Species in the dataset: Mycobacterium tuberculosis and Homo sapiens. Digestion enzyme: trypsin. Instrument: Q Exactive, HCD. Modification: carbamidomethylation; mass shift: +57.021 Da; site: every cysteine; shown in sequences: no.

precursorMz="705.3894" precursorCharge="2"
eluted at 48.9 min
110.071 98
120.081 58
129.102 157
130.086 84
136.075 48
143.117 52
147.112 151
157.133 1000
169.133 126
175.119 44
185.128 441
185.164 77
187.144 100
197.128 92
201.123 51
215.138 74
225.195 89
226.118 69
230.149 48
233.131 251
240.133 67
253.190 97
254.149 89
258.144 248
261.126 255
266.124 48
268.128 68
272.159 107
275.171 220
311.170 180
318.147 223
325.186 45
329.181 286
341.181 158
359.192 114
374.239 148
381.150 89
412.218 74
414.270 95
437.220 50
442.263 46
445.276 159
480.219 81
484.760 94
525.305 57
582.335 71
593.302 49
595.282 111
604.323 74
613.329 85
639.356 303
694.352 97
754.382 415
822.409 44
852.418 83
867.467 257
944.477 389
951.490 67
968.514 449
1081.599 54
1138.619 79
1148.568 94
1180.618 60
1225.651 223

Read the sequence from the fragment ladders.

The 2+ precursor ion, m/z 705.3894, has neutral mass 1408.764 Da.

The y-ion series, read from the C-terminus, with a start of 19.018 (water plus a proton):
y1 147.112: +128.094 = K
y ion 275.171: +128.059 = a mass that would fit Q, or A + G
y ion 374.239: +99.068 = V
y ion 445.276: +71.037 = A
y ion 582.335: +137.059 = H
y ion 639.356: +57.021 = G
y ion 754.382: +115.026 = D
y ion 867.467: +113.085 = L/I
y ion 968.514: +101.047 = T
y ion 1081.599: +113.085 = L/I
y ion 1138.619: +57.020 = G
y ion 1225.651: +87.032 = S
Difference between MH+ and the last y ion: 184.12 = a mass that would fit A + L/I

Here is the b series, read from the N-terminus and starting from a proton (1.007):
b2 185.128: +184.121 = a mass that would fit A + L/I
b3 272.159: +87.031 = S
b4 329.181: +57.022 = G
b5 442.263: +113.082 = L/I

These steps get as far as <gap 184.121>SGLTLDGHAV<gap 128.059>K, leaving the gaps open. Any L could be I.

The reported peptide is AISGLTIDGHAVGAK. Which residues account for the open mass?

Gap 184.121 -> AI (184.121)
Gap 128.059 -> GA (128.059)
Peptide mass: 1408.767 Da (calculated).

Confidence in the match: confident, 99%
Explained peaks: 110.07 -> imm(H), 129.10 -> y1-H2O, 130.09 -> y1-NH3, 147.11 -> y1, 157.13 -> a2, 185.13 -> b2, 187.14 -> LT-CO internal, 197.13 -> LT-H2O internal, 201.12 -> y2-NH3, 215.14 -> LT internal, 254.15 -> b3-H2O, 258.14 -> y3-NH3, 266.12 -> GHA internal, 272.16 -> b3, 275.17 -> y3, 311.17 -> b4-H2O, 329.18 -> b4, 359.19 -> SGLT internal, 374.24 -> y4, 381.15 -> DGHA internal, 414.27 -> a5, 442.26 -> b5, 445.28 -> y5, 484.76 -> y10^2+, 525.31 -> b6-H2O, 582.34 -> y6, 604.32 -> y13-H2O^2+, 613.33 -> y13^2+, 639.36 -> y7, 754.38 -> y8, 867.47 -> y9, 951.49 -> y10-NH3, 968.51 -> y10, 1081.60 -> y11, 1138.62 -> y12, 1225.65 -> y13